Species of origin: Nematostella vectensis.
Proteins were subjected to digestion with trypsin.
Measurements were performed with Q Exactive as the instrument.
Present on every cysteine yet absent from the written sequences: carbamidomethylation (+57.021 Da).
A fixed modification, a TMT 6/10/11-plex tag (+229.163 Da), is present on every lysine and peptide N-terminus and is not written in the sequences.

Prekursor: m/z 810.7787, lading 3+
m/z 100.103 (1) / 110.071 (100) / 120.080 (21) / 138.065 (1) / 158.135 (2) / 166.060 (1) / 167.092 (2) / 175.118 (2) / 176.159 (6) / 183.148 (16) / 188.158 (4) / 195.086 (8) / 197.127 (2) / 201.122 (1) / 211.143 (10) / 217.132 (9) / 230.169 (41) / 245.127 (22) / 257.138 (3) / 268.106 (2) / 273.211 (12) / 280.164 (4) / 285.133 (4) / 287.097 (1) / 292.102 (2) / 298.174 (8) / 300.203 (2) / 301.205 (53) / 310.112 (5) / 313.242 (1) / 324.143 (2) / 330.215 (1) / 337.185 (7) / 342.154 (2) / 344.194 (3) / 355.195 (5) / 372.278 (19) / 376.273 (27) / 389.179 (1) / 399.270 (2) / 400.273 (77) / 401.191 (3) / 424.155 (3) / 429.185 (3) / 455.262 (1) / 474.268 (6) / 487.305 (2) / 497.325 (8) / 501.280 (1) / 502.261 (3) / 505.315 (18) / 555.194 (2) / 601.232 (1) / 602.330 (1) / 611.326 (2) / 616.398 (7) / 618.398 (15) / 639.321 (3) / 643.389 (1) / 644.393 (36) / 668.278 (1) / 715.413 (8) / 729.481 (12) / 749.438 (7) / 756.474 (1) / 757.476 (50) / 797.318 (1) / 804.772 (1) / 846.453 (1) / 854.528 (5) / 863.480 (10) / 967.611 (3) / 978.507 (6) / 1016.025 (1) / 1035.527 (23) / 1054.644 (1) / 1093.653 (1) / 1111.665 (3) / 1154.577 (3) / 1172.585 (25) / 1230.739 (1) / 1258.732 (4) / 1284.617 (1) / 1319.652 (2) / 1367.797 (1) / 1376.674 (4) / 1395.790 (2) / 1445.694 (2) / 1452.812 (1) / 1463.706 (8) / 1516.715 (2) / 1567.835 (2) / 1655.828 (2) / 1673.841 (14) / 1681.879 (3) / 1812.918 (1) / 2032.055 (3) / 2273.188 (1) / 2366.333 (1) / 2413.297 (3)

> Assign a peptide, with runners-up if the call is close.
AVPFIPISGFHGDNMLEK, near certain

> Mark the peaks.
- Imm-H, 110.071
- Imm-F, 120.080
- int HG-CO, 167.092
- int IP-CO, 183.148
- int HG, 195.086
- int VP, 197.127
- int IS, 201.122
- int IP, 211.143
- int PF-CO, 217.132
- cleaved tag, 230.169
- int PF, 245.127
- int FH-CO, 257.138
- a1, 273.211
- int PIS-H2O, 280.164
- int FH, 285.133
- int GDN, 287.097
- int PIS, 298.174
- b1, 301.205
- int HGD, 310.112
- int GFH, 342.154
- int VPF, 344.194
- int PISG, 355.195
- a2, 372.278
- y1, 376.273
- b2, 400.273
- int HGDN, 424.155
- int SGFH, 429.185
- int PFIP, 455.262
- y2-H2O, 487.305
- b3, 497.325
- int PISGF, 502.261
- y2, 505.315
- a4, 616.398
- y3, 618.398
- int PISGFH, 639.321
- b4, 644.393
- a5, 729.481
- y4, 749.438
- b5, 757.476
- prec-H2O(3+), 804.772
- y5-NH3, 846.453
- b6, 854.528
- y5, 863.480
- b7, 967.611
- y6, 978.507
- y16(2+), 1016.025
- y7, 1035.527
- b8, 1054.644
- b9-H2O, 1093.653
- b9, 1111.665
- y8-H2O, 1154.577
- y8, 1172.585
- a10, 1230.739
- b10, 1258.732
- y9, 1319.652
- a11, 1367.797
- y10, 1376.674
- b11, 1395.790
- y11-H2O, 1445.694
- b12, 1452.812
- y11, 1463.706
- b13, 1567.835
- y13-H2O, 1655.828
- y13, 1673.841
- b14, 1681.879
- b15, 1812.918